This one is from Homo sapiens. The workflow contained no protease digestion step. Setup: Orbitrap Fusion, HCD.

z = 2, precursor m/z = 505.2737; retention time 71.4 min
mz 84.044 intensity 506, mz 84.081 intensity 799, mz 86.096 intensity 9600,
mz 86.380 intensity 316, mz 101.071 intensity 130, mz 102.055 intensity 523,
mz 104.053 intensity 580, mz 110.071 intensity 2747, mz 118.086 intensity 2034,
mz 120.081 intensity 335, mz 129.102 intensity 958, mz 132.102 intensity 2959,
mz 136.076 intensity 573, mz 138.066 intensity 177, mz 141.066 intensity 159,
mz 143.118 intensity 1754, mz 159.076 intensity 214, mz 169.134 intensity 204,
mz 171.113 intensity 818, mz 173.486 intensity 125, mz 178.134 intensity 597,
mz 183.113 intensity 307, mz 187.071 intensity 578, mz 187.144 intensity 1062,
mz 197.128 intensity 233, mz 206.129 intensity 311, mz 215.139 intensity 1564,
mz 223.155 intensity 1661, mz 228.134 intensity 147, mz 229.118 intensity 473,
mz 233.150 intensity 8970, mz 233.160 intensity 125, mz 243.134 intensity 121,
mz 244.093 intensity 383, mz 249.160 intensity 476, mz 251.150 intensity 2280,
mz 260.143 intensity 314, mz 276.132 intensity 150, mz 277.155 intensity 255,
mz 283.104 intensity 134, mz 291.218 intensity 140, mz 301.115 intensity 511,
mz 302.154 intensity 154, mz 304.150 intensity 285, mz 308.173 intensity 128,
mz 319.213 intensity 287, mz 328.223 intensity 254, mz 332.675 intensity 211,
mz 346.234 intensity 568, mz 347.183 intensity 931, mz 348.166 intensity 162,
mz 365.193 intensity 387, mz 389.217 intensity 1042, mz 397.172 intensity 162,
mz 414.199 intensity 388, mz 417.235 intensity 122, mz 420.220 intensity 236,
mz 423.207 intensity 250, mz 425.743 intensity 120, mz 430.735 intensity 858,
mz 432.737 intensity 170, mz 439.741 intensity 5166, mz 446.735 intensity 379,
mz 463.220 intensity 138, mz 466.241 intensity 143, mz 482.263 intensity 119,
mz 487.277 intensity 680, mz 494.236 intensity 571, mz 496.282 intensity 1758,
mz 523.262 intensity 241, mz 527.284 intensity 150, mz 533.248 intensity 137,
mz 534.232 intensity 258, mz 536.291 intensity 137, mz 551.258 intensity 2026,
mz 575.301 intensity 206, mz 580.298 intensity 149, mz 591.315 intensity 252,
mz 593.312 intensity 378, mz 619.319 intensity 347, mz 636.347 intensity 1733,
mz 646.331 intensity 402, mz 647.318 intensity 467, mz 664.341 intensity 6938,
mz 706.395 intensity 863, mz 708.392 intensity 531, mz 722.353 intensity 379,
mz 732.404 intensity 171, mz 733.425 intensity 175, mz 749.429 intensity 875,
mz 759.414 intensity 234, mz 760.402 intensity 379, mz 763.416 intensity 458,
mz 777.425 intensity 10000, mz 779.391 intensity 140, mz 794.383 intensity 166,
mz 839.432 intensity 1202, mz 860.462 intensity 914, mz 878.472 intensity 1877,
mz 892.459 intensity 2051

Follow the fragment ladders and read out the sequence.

Given a precursor m/z of 505.2737 and a charge of 2+, the neutral mass equals 1008.533 Da.

y ladder (C-terminus first), start = water + proton (19.018):
y1 118.086: +99.068 = V
y 304.150: +186.064 = possibly W, or A + D, or E + G
y 417.235: +113.085 = L/I
y 580.298: +163.063 = Y
y 708.392: +128.094 = K
y 839.432: +131.040 = M
What is left from the last y ion to MH+: 170.11 = possibly A + V, or G + L/I

b ions read from the N-terminal end; the starting point is a proton (1.007):
b2 171.113: +170.106 = possibly A + V, or G + L/I
b3 302.154: +131.041 = M
b5 593.312: +291.158 = possibly K + Y
b6 706.395: +113.083 = L/I
b7 763.416: +57.021 = G
b8 892.459: +129.043 = E
From the last b ion up to MH+ less water: 99.07 = V

Together the steps give [170.106]MKYLGEV, with each open stretch written as its mass. L = Leu or Ile.

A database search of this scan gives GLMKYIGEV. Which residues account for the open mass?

GL accounts for the 170.106 gap (calc. 170.106).
The whole peptide comes to 1008.531 Da, against 1008.533 measured.

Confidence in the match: very high
Marked peaks: 84.044 is E-18 immonium, 84.081 is K-17 immonium, 86.096 is L/I immonium, 102.055 is E immonium, 104.053 is M immonium, 118.086 is y(1), 136.076 is Y immonium, 143.118 is a(2), 171.113 is b(2), 229.118 is y(2)-18, 302.154 is b(3), 304.150 is y(3), 417.235 is y(4), 420.220 is y(7)^2, 423.207 is internal-MKY, 446.735 is b(8)^2, 463.220 is internal-YIGE, 536.291 is internal-LMKY, 575.301 is b(5)-18, 580.298 is y(5), 593.312 is b(5), 706.395 is b(6), 708.392 is y(6), 763.416 is b(7), 839.432 is y(7), 892.459 is b(8)